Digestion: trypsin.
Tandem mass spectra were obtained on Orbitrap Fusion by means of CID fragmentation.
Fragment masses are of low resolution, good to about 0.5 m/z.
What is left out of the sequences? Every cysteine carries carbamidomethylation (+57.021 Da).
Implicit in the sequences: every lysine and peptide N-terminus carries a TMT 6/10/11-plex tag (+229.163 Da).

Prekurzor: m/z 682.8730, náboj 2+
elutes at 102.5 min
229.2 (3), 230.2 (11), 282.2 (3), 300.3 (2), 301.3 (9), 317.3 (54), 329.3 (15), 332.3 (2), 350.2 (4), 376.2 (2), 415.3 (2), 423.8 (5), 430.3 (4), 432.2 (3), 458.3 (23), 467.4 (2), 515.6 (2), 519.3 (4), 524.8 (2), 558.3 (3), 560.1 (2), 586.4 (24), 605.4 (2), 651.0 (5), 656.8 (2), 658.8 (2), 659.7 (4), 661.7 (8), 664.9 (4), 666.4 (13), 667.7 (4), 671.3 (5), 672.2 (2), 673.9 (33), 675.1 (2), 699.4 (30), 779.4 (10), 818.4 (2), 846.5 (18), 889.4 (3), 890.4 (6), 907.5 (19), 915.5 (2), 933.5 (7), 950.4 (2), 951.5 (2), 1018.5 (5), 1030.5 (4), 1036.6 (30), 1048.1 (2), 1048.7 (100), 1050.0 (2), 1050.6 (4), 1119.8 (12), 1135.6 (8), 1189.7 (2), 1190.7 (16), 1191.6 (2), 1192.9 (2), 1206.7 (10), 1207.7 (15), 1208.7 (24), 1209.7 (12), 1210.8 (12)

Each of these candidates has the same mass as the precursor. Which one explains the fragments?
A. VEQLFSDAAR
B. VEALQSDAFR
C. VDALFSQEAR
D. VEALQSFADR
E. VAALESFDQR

Answer: A
b and y ions matched in the spectrum: 16 for A, 5 for B, 5 for C, 5 for D and 3 for E.

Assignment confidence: secure, 99%
Peak assignments:
317.3,y3
432.2,y4
519.3,y5
666.4,y6
779.4,y7
907.5,y8
1036.6,y9
329.3,b1
458.3,b2
586.4,b3
699.4,b4
846.5,b5
933.5,b6
1048.7,b7
1119.8,b8
1190.7,b9
229.2,y2-NH3
415.3,y4-NH3
889.4,y8-H2O
1018.5,y9-H2O
1030.5,b7-H2O
301.3,a1
430.3,a2
558.3,a3
673.9,precursor-H2O++
1191.6,b9 13C